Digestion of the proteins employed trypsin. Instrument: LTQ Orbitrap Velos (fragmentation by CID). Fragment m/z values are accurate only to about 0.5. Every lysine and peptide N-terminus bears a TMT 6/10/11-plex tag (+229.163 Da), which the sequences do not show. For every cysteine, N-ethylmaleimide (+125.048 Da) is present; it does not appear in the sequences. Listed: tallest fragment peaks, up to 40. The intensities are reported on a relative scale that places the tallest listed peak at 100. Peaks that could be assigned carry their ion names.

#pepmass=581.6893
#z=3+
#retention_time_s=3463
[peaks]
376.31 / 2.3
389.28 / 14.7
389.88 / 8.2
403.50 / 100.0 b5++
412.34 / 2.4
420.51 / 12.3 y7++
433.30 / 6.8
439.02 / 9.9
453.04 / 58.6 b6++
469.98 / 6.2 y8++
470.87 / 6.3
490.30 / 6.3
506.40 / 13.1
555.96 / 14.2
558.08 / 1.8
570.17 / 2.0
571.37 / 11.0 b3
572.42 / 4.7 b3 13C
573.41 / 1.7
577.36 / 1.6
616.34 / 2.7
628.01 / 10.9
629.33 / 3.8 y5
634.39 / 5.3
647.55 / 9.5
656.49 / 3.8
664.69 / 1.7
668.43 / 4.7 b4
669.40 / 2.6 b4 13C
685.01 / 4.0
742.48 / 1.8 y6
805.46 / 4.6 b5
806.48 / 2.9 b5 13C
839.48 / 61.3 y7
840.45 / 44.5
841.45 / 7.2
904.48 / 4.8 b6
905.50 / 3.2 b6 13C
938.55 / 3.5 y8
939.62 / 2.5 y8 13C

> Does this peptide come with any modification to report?
No, none.

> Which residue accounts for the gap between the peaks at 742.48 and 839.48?
The step is 97.00; proline (P) has residue mass 97.05 and matches it.

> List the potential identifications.
#1 EVLPHVPLNVIQR: very high